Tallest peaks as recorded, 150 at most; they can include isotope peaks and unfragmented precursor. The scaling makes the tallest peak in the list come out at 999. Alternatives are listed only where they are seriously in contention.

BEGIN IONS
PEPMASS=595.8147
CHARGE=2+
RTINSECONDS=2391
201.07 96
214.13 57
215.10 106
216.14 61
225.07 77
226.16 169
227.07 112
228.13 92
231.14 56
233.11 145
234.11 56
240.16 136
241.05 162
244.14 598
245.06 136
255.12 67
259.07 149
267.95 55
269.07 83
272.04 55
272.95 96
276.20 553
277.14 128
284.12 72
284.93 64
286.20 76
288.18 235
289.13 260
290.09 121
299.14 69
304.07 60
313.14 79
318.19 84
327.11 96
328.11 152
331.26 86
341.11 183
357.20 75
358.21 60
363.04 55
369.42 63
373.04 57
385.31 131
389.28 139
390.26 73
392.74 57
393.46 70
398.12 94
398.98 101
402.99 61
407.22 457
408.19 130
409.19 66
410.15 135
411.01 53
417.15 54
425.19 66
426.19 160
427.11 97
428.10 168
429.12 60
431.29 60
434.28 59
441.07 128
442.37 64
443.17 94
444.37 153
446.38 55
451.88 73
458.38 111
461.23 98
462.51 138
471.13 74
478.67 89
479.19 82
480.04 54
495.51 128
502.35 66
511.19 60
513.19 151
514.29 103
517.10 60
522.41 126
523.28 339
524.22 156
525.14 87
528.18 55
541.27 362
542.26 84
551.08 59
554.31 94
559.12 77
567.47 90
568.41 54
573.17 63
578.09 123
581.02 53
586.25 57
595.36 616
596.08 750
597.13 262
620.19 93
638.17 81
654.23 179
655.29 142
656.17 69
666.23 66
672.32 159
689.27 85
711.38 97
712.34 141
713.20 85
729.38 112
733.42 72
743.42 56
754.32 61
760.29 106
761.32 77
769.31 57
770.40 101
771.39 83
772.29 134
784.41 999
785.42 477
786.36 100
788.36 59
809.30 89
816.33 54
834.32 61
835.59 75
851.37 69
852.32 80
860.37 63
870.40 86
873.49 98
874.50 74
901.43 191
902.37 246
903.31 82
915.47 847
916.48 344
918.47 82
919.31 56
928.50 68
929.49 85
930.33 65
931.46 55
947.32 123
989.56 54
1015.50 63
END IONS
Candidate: FKMPENSIPK
Confidence: 98%
Close rivals: none close
Monoisotopic mass: 1189.6165 Da
Mass error: -1.4 ppm
Backbone bonds with an ion: 6 of 9
Neutral mass: 1189.615 Da
Peaks accounted for: 244.14 -> y2 | 357.20 -> y3 | 444.37 -> y4 | 784.41 -> y7 | 915.47 -> y8 | 458.38 -> y8^2+ | 522.41 -> y9^2+ | 276.20 -> b2 | 407.22 -> b3 | 834.32 -> b7 | 226.16 -> y2-18 | 541.27 -> y5-17 | 259.07 -> b2-17 | 389.28 -> b3-18 | 729.38 -> b6-18 | 816.33 -> b7-18 | 929.49 -> b8-18 | 408.19 -> b3 isotope | 542.26 -> y5-17 isotope | 785.42 -> y7 isotope | 916.48 -> y8 isotope

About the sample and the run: Source organism: Arabidopsis thaliana. Experimental condition: genotype: DCS5 overexpression (YFP tag); treatment: immunoprecipitation bait DCS5 (YFP tag). Proteins were proteolysed with trypsin. MS instrument: Orbitrap Fusion | fragmentation: HCD. Fragment masses are of low resolution, good to about 0.5 m/z.